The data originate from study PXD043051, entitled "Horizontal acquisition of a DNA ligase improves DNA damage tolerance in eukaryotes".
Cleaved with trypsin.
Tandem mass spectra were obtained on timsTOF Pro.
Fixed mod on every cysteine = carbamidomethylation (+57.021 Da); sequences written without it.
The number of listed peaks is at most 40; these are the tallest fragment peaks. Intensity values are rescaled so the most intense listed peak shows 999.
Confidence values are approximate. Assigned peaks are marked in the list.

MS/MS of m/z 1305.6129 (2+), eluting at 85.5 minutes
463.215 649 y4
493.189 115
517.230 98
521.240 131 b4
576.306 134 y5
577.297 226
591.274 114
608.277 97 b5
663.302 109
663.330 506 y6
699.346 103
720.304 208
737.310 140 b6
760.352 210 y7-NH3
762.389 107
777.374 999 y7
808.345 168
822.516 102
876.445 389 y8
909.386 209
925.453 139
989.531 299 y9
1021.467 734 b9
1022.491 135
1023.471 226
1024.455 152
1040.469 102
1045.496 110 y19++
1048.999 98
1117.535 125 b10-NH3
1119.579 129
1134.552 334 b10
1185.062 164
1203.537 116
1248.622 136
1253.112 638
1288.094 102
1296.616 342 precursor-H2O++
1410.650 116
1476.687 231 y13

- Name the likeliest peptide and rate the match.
  MLFESEGNILDNEELVNSLNDSK [99%]
Likely co-fragmented peptide: LALAFDMYDYNNTGTIDTNEMAK (2+), giving 762.39 [b7] | 808.35 [y7] | 925.45 [b8] | 1203.54 [b10]